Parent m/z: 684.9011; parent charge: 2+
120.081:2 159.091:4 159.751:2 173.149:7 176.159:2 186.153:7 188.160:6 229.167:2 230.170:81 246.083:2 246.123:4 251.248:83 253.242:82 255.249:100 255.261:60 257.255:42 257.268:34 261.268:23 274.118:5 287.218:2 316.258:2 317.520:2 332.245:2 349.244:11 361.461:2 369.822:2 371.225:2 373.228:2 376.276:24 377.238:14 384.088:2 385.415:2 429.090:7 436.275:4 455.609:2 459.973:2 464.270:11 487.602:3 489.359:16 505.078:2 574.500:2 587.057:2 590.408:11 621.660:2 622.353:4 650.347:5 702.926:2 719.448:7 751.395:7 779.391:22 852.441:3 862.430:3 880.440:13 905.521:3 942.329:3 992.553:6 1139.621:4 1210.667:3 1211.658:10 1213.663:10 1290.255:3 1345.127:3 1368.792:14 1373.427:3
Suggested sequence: [+229.1629]-FSWETLK[+229.1629]
How sure: 99%
Error: +1.6 ppm | Explained intensity: 33% | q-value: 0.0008 | Protein: Glutathione reductase (A0A3Q2DLQ3) | Residues: 104-110 | Organism: Cyprinodon variegatus | Neutral mass: 1367.788 Da | Residues the ladder does not order: none
Peak annotations: imm. F (120.081), imm. W (159.091), whole tag (230.170), a1 (349.244), y1 (376.276), b1 (377.238), a2 (436.275), b2 (464.270), y2 (489.359), y3 (590.408), a3 (622.353), b3 (650.347), y4 (719.448), a4 (751.395), b4 (779.391), a5 (852.441), b5-H2O (862.430), b5 (880.440), y5 (905.521), y6 (992.553), parent (1368.792)

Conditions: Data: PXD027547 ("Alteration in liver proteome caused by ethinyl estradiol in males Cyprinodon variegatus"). This sample is of Cyprinodon variegatus origin. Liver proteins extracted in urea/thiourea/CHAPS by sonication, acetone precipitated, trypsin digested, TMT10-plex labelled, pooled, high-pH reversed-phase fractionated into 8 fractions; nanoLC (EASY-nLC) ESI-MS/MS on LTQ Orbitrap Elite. Proteins were proteolysed with trypsin. MS instrument: LTQ Orbitrap Elite.